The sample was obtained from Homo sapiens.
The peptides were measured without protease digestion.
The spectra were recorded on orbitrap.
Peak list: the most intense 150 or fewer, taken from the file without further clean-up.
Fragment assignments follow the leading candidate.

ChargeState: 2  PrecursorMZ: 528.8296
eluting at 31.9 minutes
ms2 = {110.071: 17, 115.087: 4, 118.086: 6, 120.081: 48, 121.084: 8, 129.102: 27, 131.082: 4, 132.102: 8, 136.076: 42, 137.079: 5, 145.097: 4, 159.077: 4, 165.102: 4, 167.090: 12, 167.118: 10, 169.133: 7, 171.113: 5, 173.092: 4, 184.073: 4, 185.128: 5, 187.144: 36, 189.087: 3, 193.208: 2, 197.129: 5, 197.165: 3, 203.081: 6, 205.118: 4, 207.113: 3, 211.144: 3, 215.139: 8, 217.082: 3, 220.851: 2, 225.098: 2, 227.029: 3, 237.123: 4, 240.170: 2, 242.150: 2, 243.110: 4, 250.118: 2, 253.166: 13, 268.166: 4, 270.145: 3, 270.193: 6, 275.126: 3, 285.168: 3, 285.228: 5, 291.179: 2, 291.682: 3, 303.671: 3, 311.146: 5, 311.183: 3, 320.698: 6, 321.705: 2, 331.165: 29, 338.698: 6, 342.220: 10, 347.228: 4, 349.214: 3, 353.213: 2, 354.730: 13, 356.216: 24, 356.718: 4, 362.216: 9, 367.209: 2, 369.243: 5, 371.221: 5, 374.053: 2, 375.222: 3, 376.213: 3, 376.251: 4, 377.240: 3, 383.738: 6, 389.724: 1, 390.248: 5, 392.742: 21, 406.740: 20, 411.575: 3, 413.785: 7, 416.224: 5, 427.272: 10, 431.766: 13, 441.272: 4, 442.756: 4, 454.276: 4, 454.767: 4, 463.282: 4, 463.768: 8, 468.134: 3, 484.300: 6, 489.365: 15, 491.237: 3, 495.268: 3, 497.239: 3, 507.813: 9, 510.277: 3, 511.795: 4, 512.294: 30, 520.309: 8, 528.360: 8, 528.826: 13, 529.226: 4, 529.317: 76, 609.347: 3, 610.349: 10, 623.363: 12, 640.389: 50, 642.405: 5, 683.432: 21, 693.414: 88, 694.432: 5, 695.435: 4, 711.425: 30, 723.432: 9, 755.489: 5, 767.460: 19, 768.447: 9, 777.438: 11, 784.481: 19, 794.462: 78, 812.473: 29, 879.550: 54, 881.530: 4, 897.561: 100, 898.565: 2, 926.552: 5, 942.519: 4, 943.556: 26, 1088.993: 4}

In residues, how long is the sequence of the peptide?
Residue count: 9.

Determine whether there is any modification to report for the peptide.
No.

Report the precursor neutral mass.
Computed: 1055.645 Da. Method: (m/z − 1.00728) × 2.

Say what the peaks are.
132.10 [y1 +L]; 270.19 [b2 +IR]; 512.29 [b4 +NQ]; 640.39 [b5 +K]; 320.70 [b5++]; 711.43 [b6 +A]; 356.22 [b6++]; 812.47 [b7 +T]; 406.74 [b7++]; 463.28 [b8++ +I]; 253.17 [b2-NH3]; 367.21 [b3-NH3]; 495.27 [b4-NH3]; 623.36 [b5-NH3]; 693.41 [b6-H2O]; 794.46 [b7-H2O]; 454.28 [b8-H2O++]; 454.77 [b8-NH3++]; 484.30 [a4]; 683.43 [a6]; 784.48 [a7]; 528.83 [p++]; 356.72 [b6++ M+1]

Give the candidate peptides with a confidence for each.
- IRNQKATIL - very strong, 99%

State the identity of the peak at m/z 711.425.
m/z 711.425 is labelled b6, which refers to the first 6 residues (IRNQKA), charge 1+.